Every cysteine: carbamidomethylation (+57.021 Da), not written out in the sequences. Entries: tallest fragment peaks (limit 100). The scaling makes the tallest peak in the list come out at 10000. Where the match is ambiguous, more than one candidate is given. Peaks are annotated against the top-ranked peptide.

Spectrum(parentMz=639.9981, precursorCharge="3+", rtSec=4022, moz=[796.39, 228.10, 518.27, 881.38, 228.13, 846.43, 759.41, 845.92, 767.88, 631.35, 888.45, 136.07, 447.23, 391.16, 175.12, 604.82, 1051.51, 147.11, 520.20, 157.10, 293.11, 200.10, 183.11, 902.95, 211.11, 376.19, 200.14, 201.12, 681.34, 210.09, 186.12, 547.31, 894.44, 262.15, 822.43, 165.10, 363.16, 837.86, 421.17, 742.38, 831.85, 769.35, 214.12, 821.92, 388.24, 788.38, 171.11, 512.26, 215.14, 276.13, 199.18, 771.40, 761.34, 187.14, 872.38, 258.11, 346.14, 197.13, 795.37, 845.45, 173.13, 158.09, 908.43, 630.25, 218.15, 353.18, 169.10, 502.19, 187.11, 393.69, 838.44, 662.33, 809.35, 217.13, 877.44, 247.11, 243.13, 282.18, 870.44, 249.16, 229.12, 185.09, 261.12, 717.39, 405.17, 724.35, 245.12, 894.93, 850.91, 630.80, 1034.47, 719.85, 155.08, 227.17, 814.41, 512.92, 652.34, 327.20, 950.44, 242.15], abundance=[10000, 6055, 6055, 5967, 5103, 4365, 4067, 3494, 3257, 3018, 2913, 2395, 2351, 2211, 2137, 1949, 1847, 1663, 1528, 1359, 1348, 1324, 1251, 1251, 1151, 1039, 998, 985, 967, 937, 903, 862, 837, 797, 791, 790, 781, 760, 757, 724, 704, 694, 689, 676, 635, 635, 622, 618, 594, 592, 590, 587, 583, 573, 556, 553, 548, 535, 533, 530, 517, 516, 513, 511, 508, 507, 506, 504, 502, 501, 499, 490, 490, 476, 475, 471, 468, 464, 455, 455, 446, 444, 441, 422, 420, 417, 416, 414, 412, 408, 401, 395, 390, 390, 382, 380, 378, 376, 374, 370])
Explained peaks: y1 +R = 175.12, y2 +S = 262.15, y5 +VQY = 652.34, y7 +SV = 838.44, y9++ +RV = 547.31, y10++ +D = 604.82, y11++ +D = 662.33, y13++ +PN = 767.88, y14++ +G = 796.39, y15++ +V = 845.92, y16++ +N = 902.95, b2 +LN = 228.13, b3 +V = 327.20, y1-NH3 = 158.09, y2-NH3 = 245.12, y16-NH3++ = 894.44, b2-NH3 = 211.11, a2 = 200.14, imm Y = 136.07, y15++ 13C = 846.43
Top hit: LNVGPNDDRVSVVQYSR (confidence 99%)
Mods: none
Elemental formula: C81H132N26O28
Precursor mass error: +1.1 ppm
Share of listed intensity explained: 34%
Order taken from the database: P5-N6, R9-V10, S11-V12, V13-Y15

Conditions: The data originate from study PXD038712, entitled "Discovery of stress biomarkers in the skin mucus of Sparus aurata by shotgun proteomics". The sample under study is from Sparus aurata. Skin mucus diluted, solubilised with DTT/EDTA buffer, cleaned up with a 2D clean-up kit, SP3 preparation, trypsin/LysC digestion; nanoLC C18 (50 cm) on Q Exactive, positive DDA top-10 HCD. Recorded for this sample: material: skin mucus; treatment: hypoxia. Proteins were digested with trypsin. The mass spectrometer used for acquisition was Q Exactive.